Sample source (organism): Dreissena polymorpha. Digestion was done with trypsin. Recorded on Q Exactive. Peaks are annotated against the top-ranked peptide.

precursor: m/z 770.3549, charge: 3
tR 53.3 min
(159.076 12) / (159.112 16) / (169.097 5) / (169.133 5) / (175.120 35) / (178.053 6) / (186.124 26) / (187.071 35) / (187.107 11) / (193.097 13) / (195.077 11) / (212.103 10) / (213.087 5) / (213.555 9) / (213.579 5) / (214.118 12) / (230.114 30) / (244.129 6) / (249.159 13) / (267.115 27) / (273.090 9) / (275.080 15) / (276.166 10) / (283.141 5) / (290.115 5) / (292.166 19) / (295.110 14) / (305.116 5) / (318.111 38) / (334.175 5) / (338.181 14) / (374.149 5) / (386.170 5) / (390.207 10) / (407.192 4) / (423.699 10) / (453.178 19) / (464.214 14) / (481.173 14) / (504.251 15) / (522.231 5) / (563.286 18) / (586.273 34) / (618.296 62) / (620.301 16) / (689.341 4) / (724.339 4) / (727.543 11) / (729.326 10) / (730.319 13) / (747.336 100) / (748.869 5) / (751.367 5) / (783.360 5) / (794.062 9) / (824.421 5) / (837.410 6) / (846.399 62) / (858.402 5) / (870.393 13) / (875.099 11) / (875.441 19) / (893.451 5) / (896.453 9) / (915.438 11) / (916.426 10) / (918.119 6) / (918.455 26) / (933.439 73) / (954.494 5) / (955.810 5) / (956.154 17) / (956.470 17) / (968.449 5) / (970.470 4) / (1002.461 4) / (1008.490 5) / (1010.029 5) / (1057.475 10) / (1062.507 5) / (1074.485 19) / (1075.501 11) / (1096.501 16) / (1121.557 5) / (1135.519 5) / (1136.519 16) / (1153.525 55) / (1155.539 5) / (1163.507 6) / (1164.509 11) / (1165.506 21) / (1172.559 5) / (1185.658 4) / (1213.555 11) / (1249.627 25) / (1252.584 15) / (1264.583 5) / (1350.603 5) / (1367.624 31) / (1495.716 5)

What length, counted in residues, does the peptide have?
Its length is 20 residues.

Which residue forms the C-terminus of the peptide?
R (arginine).

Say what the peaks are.
175.12 y1 +R | 276.17 y2 +T | 390.21 y3 +N | 504.25 y4 +N | 618.30 y5 +N | 747.34 y6 +E | 846.40 y7 +V | 423.70 y7²⁺ | 933.44 y8 +S | 1096.50 y9 +Y | 1153.53 y10 +G | 1252.58 y11 +V | 1367.62 y12 +D | 1495.72 y13 +K | 858.40 y15²⁺ +GY | 187.07 b2 +GE | 318.11 b3 +M | 481.17 b4 +Y | 1057.48 b9 | 1213.56 b11 +VG | 729.33 y6-H2O | 730.32 y6-NH3 | 915.44 y8-H2O | 1135.52 y10-H2O | 1350.60 y12-NH3 | 159.08 a2 | 290.12 a3 | 453.18 a4 | 159.11 int SV-CO | 169.10 int SV-H2O | 187.11 int SV | 244.13 int KD | 267.12 int MY-CO | 292.17 int YK | 295.11 int MY | 334.18 int YIG | 407.19 int YKD | 464.21 int GYKD

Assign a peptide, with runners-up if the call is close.
GEMYIGYKDVGYSVENNNTR
Estimated probability: 99%

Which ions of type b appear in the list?
b2, b3, b4, b9 and b11.

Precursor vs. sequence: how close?
The theoretical m/z is 770.3549, which gives an error of -0.1 ppm.

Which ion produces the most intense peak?
That's y6 at m/z 747.336, in other words the last 6 residues (ENNNTR), charge 1+.